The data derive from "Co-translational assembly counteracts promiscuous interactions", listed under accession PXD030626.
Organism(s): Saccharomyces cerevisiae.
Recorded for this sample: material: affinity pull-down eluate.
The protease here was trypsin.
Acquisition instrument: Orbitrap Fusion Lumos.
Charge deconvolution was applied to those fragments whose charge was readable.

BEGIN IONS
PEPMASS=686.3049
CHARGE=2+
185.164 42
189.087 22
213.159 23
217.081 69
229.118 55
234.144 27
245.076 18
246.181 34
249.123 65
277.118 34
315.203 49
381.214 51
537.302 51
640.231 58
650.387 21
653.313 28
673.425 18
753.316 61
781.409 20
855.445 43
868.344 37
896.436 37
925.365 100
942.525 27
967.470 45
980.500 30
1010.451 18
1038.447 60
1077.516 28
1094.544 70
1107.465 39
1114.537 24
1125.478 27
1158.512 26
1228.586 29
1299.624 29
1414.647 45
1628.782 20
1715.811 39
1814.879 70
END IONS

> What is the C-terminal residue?
Valine, written V.

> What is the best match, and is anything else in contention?
#1 SDHDNAIDGLSEV (99%)

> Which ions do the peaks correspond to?
640.231 [b6+] | 753.316 [b7+] | 868.344 [b8+] | 925.365 [b9+] | 1038.447 [b10+] | 1125.478 [b11+] | 229.118 [y2-H2O+] | 1107.465 [b11-H2O+] | 1010.451 [a10+]

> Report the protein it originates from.
Acetyl-CoA carboxylase (ACC1, Q00955), residues 2204 to 2216.

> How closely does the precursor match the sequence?
From the calculated m/z, 686.3048, an error of +0.2 ppm follows.

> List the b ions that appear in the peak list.
b6, b7, b8, b9, b10 and b11.

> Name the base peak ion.
For m/z 925.365, the assignment is b9+: the first 9 residues (SDHDNAIDG), charge 1+.